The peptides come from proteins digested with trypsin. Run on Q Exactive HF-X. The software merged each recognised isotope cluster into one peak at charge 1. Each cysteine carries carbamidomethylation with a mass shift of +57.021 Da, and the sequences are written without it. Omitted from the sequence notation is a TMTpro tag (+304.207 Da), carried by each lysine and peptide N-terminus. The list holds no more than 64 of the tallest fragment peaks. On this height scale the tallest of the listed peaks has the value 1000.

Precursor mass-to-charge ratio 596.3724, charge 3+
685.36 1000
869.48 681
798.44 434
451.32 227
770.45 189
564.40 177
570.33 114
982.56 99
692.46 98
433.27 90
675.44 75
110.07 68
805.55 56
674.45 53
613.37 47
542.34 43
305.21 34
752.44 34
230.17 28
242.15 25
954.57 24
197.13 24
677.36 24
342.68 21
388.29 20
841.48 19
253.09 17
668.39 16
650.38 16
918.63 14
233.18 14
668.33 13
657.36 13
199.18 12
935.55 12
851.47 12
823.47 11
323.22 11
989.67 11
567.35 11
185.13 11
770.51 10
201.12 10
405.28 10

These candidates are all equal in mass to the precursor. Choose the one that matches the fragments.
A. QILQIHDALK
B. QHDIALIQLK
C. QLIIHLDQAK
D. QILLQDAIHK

B, sequence QHDIALIQLK. Matched ions (b and y): 3 for A, 12 for B, 2 for C and 2 for D.

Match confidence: 99%
Interpreted peaks: b(3)+ at 685.36, b(5)+ at 869.48, b(4)+ at 798.44, y(1)+ at 451.32, a(4)+ at 770.45, y(2)+ at 564.40, b(2)+ at 570.33, b(6)+ at 982.56, y(3)+ at 692.46, b(1)+ at 433.27, y(3)-NH3+ at 675.44, imm(H) at 110.07, y(4)+ at 805.55, y(3)-H2O+ at 674.45, a(2)+ at 542.34, cleaved tag at 305.21, internal-IQ at 242.15, a(6)+ at 954.57, a(5)+ at 841.48, internal-HD at 253.09, y(5)+ at 918.63, b(3)-NH3+ at 668.33, a(3)+ at 657.36, b(5)-H2O+ at 851.47, y(6)+ at 989.67, internal-IA at 185.13, a(1)+ at 405.28